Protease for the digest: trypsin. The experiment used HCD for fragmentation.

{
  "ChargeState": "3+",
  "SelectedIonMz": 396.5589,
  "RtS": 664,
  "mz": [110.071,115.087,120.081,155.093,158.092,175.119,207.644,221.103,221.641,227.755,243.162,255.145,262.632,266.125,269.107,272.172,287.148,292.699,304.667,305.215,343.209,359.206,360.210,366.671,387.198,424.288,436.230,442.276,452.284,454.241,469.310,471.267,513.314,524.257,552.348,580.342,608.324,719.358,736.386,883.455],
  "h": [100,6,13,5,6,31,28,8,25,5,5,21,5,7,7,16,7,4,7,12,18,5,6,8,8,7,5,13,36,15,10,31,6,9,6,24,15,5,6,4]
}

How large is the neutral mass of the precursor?
1186.655 Da, obtained as 3 × (m/z − 1.00728).

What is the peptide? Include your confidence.
[+304.2071]-FQHQAPR, almost certain

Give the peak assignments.
175.119 [y1], 272.172 [y2], 343.209 [y3], 471.267 [y4], 608.324 [y5], 304.667 [y5++], 736.386 [y6], 452.284 [b1], 580.342 [b2], 359.206 [b3++], 158.092 [y1-NH3], 255.145 [y2-NH3], 454.241 [y4-NH3], 719.358 [y6-NH3], 424.288 [a1], 552.348 [a2], 266.125 [int(QH)], 110.071 [H immonium], 120.081 [F immonium], 305.215 [intact tag]

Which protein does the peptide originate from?
pre-mRNA 3' end processing protein WDR33 (WDR33, Q9C0J8), residues 17 to 23.

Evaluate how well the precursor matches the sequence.
The theoretical value, m/z 396.5583, yields a relative error of +1.4 ppm.